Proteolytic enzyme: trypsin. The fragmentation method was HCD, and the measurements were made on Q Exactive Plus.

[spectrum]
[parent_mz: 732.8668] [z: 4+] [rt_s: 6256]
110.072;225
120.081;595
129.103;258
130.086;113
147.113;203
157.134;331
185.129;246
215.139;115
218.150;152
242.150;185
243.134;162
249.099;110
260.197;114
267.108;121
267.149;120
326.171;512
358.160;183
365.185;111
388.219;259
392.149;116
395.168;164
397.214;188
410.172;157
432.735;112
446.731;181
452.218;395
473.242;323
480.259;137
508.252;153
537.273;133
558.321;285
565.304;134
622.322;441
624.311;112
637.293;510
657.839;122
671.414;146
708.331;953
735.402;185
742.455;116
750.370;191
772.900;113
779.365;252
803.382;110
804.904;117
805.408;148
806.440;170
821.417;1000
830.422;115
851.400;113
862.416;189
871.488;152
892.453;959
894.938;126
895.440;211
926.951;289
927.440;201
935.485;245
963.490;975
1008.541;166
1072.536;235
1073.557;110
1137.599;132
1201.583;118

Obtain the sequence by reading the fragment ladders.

With a charge of 4+, the precursor at m/z 732.8668 amounts to 2927.438 Da as a neutral molecule.

y series from the C-terminal end, starting value H2O + H+ (19.018):
y1 147.113: +128.095 = K
y2 218.150: +71.037 = A
y3 365.185: +147.035 = M(+15.99)
y4 452.218: +87.033 = S
y5 565.304: +113.086 = L/I
y6 622.322: +57.018 = G
y7 735.402: +113.080 = L/I
y8 806.440: +71.038 = A
y9 935.485: +129.045 = E
y10 1072.536: +137.051 = H
y11 1201.583: +129.047 = E
Taking the last y ion from MH+ leaves 1726.86 = a gap (residues unknown)

The b ladder begins at 1.007 (a proton) and is read from the N-terminus:
b ion 395.168: +394.161 = a gap (residues unknown)
b ion 508.252: +113.084 = L/I
b ion 637.293: +129.041 = E
b ion 708.331: +71.038 = A
b ion 821.417: +113.086 = L/I
b ion 892.453: +71.036 = A
b ion 963.490: +71.037 = A

The complement of y 1201.583 lies 764.38 from b 963.490: a gap (residues unknown)

The steps fix [gap 394.161]LEALAA[gap 764.38]EHEALGLSM(+15.99)AK, where a mass stands for residues that they leave open. Any L could be I.

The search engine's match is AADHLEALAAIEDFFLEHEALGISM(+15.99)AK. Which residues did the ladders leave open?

Gap 394.161 -> AADH (394.160)
Gap 764.38 -> IEDFFL (764.374)
Total: 2927.438 Da calculated, 2927.438 Da from the precursor.

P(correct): 0.99
Fragment matches: b8 (821.417); b10 (963.490); b9 (892.453); b7 (708.331); immonium F (120.081); b6 (637.293); y6 (622.322); y4 (452.218); internal-AL-CO (157.134); b10-H2O²⁺ (473.242); y16²⁺ (926.951); y6-CH4SO (558.321); y4-CH4SO (388.219); y1-H2O (129.103); internal-AL (185.129); y9 (935.485); y10 (1072.536); immonium H (110.072); y16-CH4SO²⁺ isotope (895.440); y1 (147.113); y15²⁺ (862.416); y7 (735.402); internal-ALG (242.150); internal-IED (358.160); b9²⁺ (446.731); y8 (806.440); y10-CH4SO (1008.541); b4 (395.168); internal-LE (243.134); internal-DFF (410.172); b5 (508.252); y2 (218.150); y9-CH4SO (871.488); y14²⁺ isotope (805.408); a5 (480.259); y5 (565.304); internal-FFLE (537.273); y16-CH4SO²⁺ (894.938); y12²⁺ (657.839); internal-EH (267.108); y11 (1201.583); y14²⁺ (804.904); y15-CH4SO²⁺ (830.422); internal-LE-CO (215.139); y1-NH3 (130.086); y3 (365.185); internal-EH-H2O (249.099)